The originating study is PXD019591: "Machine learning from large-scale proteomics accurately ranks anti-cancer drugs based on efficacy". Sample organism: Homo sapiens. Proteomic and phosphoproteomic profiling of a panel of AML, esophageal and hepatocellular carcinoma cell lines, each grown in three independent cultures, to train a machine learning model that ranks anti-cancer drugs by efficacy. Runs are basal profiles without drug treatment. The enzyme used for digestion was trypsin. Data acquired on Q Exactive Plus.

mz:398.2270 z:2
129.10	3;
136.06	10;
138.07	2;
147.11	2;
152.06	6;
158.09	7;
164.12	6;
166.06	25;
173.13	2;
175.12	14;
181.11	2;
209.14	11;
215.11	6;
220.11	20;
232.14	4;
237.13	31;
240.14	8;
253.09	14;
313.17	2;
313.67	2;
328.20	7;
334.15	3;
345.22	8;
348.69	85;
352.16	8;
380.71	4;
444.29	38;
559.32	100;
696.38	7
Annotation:
* 175.12 = y1
* 232.14 = y2
* 345.22 = y3
* 444.29 = y4
* 559.32 = y5
* 696.38 = y6
* 348.69 = y6++
* 237.13 = b2
* 352.16 = b3
* 158.09 = y1-NH3
* 328.20 = y3-NH3
* 334.15 = b3-H2O
* 209.14 = a2
* 253.09 = internal HD
Ranking: {"VHDVLGR": 0.99}
PTMs: none; Elemental formula: C34H58N12O10; Precursor error: -0.6 ppm; Backbone bonds with an ion: 6 of 6; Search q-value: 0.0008